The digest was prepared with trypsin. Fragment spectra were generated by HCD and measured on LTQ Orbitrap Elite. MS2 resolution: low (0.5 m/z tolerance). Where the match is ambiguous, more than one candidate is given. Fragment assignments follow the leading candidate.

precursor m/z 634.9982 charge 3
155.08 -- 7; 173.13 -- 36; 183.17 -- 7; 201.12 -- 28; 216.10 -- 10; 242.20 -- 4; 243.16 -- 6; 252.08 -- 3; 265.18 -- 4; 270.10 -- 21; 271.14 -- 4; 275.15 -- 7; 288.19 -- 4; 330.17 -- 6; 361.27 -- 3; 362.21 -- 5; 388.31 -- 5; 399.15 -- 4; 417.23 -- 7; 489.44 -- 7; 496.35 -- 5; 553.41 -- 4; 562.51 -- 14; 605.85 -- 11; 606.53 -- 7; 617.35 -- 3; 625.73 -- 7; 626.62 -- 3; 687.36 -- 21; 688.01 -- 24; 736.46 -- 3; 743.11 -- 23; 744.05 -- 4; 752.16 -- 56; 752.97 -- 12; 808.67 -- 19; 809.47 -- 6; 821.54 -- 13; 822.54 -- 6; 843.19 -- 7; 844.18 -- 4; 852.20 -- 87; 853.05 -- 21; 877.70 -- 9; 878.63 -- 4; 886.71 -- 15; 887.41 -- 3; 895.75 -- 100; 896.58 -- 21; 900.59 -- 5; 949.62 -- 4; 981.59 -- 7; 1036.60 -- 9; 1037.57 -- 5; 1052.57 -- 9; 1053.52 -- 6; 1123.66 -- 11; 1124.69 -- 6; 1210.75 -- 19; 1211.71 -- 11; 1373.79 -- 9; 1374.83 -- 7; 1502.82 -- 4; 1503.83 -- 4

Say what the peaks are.
275.15  y2 +KK
388.31  y3 +L
489.44  y4 +T
821.54  y7 +GQF
949.62  y8 +Q
1036.60  y9 +S
1123.66  y10 +S
562.51  y10(2+)
1210.75  y11 +S
605.85  y11(2+)
1373.79  y12 +Y
687.36  y12(2+)
1502.82  y13 +E
752.16  y13(2+)
808.67  y14(2+) +I
852.20  y15(2+) +S
895.75  y16(2+) +S
201.12  b2 +IS
288.19  b3 +S
553.41  y10-H2O(2+)
743.11  y13-H2O(2+)
886.71  y16-H2O(2+)
183.17  b2-H2O
270.10  b3-H2O
173.13  a2
822.54  y7 iso1
1037.57  y9 iso1
1124.69  y10 iso1
1211.71  y11 iso1
1374.83  y12 iso1
1503.83  y13 iso1

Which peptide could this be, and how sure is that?
ISSIEYSSSQGQFTLKK (confidence 99%)

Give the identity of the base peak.
Ion: y16(2+). m/z: 895.75. Corresponds to the last 16 residues (SSIEYSSSQGQFTLKK), charge 2+.

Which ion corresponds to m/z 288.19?
m/z: 288.19 | Ion: b3 | Description: the first 3 residues (ISS), charge 1+